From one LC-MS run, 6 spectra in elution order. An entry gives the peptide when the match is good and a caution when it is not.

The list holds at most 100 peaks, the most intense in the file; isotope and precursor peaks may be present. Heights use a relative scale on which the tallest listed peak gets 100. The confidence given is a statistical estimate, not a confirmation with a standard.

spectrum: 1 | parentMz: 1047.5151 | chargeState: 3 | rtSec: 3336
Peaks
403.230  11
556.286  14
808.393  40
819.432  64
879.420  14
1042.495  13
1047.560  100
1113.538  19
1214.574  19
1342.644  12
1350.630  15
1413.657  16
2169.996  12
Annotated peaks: 403.230 [y4] | 556.286 [b6] | 808.393 [y9] | 879.420 [y10] | 1042.495 [y11] | 1113.538 [y12] | 1214.574 [y13] | 1342.644 [y14] | 1413.657 [y15]
Possible peptides:
* RAAAADGHADALFVTSTAAQTAYAGGAGYNAAK at M+1 (prob. 90%)
Theoretical neutral mass: 3138.5119 Da; Intensity explained: 45%; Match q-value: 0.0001

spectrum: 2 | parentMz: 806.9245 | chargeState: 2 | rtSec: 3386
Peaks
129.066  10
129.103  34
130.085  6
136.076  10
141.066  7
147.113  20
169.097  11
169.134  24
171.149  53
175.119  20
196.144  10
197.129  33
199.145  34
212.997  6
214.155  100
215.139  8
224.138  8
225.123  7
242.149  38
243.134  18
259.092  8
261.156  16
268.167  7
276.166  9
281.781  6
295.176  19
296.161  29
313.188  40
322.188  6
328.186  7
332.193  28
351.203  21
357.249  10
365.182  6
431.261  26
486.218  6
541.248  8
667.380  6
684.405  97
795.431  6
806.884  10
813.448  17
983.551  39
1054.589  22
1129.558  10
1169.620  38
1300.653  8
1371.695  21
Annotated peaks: 129.066 [int. AG] | 129.103 [y1-H2O] | 130.085 [y1-NH3] | 147.113 [y1] | 171.149 [int. VV-CO] | 199.145 [int. VV] | 214.155 [a2] | 215.139 [int. LE-CO] | 224.138 [b2-H2O] | 225.123 [b2-NH3] | 242.149 [b2] | 243.134 [int. LE] | 261.156 [y2] | 295.176 [b3-H2O] | 296.161 [b3-NH3] | 313.188 [b3] | 332.193 [y3] | 431.261 [y4] | 541.248 [b5-H2O] | 667.380 [y7-NH3] | 684.405 [y7] | 795.431 [y8-H2O] | 813.448 [y8] | 983.551 [y10] | 1054.589 [y11] | 1169.620 [y12] | 1300.653 [y13] | 1371.695 [y14]
Possible peptides:
* QIAMN[+0.9840]AGLEPGVVANK (prob. 99%)
Theoretical neutral mass: 1611.8290 Da; Mass error: +3.3 ppm; Intensity explained: 77%; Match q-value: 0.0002

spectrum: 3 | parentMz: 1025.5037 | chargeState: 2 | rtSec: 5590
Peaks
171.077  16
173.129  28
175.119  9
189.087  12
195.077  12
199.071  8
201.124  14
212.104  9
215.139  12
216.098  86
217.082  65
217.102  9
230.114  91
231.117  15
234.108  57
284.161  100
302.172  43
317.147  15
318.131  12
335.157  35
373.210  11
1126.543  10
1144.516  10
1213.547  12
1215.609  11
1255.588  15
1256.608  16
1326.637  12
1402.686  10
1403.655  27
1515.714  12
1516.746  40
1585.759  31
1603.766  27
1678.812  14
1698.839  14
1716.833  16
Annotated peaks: 171.077 [b2-H2O] | 173.129 [int. LS-CO] | 189.087 [b2] | 201.124 [int. LS] | 212.104 [int. TQ-H2O] | 215.139 [int. TL] | 216.098 [y2-H2O] | 217.082 [y2-NH3] | 217.102 [y2-H2O+i] | 230.114 [int. TQ] | 231.117 [int. TQ+i] | 234.108 [y2] | 284.161 [b3-H2O] | 302.172 [b3] | 317.147 [y3-H2O] | 318.131 [y3-NH3] | 335.157 [y3] | 373.210 [b4] | 1126.543 [b11] | 1255.588 [b12] | 1585.759 [b15-NH3] | 1698.839 [b16-NH3]
Possible peptides:
* STLATN[+0.9840]GTLHEEFLSLTQS (prob. 80%)
* none of these (prob. 20%)

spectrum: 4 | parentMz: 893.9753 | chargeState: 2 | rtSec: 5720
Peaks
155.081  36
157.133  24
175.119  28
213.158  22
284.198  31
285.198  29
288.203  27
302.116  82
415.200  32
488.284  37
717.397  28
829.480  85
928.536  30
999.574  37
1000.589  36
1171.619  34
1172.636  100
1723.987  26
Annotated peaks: 155.081 [int. PG] | 175.119 [y1] | 213.158 [int. VL] | 284.198 [int. AVL] | 288.203 [y2] | 302.116 [int. PGM[+15.9949]] | 415.200 [int. PGM[+15.9949]L] | 488.284 [y4] | 829.480 [y7] | 928.536 [y8] | 999.574 [y9] | 1171.619 [y11]
Possible peptides:
* LSPGM[+15.9949]LGDAVLLDAELR at M+1 (prob. 85%)
* none of these (prob. 15%)
Theoretical neutral mass: 1784.9342 Da; Intensity explained: 67%; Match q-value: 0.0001

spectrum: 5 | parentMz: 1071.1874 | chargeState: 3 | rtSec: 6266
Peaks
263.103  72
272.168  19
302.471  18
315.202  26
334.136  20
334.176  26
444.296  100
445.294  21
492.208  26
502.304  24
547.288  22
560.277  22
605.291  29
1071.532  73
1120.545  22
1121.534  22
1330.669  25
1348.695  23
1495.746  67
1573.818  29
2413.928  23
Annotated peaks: 263.103 [b2] | 334.136 [b3] | 444.296 [y4] | 492.208 [b5] | 605.291 [b6]
Possible peptides:
* FDATGILFAGDDVTDEDAM[+15.9949]RVLQPGDLGVR at M+2 (prob. 50%)
* FDATGILFAGDDVTDEDAM[+15.9949]RVLEPGDLGVR at M+1 (prob. 5%)
* none of these (prob. 45%)
Different peptides fit this precursor.

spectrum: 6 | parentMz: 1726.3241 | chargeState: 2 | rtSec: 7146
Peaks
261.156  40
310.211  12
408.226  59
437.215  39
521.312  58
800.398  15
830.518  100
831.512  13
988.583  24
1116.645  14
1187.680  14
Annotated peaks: 261.156 [y3] | 310.211 [int. PLV] | 408.226 [y4] | 437.215 [int. PGGPQ] | 521.312 [y5] | 830.518 [y8] | 988.583 [y10] | 1116.645 [y11] | 1187.680 [y12]
Possible peptides:
* DFTQPGGPQSYIYDASMNYQAQGTPLVIFGGK at M+1 (prob. 55%)
* none of these (prob. 45%)

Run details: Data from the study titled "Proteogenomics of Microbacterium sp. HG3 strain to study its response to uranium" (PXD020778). The sample is from Microbacterium sp. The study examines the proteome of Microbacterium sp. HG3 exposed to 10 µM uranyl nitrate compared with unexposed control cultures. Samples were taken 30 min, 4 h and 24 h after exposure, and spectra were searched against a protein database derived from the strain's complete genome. Experimental condition: strain: HG3. Proteins were cut into peptides with trypsin. Instrument = Q Exactive HF.